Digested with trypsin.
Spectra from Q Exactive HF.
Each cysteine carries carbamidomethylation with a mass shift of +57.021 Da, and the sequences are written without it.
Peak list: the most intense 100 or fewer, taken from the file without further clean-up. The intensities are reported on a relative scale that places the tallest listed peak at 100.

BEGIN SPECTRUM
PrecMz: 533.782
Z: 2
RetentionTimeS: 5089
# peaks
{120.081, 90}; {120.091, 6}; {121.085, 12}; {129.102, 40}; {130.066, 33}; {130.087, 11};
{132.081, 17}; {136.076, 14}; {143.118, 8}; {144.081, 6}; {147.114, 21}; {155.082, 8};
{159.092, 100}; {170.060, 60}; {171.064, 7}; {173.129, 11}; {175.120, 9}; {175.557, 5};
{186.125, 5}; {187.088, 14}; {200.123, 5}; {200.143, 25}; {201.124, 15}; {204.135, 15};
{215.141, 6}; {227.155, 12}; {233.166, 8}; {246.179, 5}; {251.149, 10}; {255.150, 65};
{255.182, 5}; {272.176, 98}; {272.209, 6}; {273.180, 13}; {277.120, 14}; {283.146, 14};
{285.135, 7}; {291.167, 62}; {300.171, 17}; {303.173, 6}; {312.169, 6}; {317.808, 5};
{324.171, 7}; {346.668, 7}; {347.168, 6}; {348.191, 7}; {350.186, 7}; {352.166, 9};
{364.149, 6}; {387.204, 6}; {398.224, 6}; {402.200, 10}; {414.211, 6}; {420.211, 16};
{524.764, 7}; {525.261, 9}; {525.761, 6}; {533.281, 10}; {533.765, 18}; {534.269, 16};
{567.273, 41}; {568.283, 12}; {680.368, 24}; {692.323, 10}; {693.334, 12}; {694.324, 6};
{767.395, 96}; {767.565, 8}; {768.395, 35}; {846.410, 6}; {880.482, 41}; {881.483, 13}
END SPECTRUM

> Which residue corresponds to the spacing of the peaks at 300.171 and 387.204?
For a gap of 87.033, the match is serine (S), with residue mass 87.032.

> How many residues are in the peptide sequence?
Length: 9 residues.

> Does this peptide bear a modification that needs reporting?
No reportable modification.

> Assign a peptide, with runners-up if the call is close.
* WLSIFESGK | very high

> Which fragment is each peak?
120.081 F immonium, 121.085 F immonium isotope, 129.102 y1-H2O, 130.087 y1-NH3, 147.114 y1, 159.092 W immonium, 173.129 internal-LS-CO, 186.125 y2-H2O, 201.124 internal-LS, 204.135 y2, 272.176 a2, 273.180 a2 isotope, 277.120 internal-FE, 291.167 y3, 300.171 b2, 348.191 internal-SIF, 364.149 internal-FES, 387.204 b3, 402.200 y4-H2O, 420.211 y4, 567.273 y5, 680.368 y6, 767.395 y7, 768.395 y7 isotope, 880.482 y8, 881.483 y8 isotope

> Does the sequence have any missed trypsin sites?
No.

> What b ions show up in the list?
b2 and b3.